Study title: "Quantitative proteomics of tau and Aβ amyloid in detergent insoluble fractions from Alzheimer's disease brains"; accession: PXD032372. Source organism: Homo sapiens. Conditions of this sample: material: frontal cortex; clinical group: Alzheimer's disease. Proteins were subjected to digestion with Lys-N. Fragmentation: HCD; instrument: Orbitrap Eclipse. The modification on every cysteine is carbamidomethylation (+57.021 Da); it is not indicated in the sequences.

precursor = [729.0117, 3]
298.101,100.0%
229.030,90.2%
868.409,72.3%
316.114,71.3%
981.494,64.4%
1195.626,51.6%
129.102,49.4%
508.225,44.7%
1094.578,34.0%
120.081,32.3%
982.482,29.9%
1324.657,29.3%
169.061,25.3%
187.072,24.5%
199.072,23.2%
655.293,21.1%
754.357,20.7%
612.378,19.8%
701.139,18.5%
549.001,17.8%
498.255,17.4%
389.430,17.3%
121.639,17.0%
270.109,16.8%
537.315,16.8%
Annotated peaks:
120.081 imm. F
169.061 b2-H2O
187.072 b2
298.101 b3-H2O
316.114 b3
508.225 y5
655.293 y6
754.357 y7
868.409 y8
981.494 y9
1094.578 y10
1195.626 y11
1324.657 y12
Proposed sequence: (ac)-GSELETAMETLINVFHAHSG
P(correct): 99%
Modified residues: acetylation on the N-terminus
Calculated mass: 2184.0157 Da
Precursor mass error: -1.1 ppm
Matched intensity: 64%
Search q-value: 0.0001
Organism: Homo sapiens
Order not fixed by the main ion series: G1-S2, L4-M8, H16-G20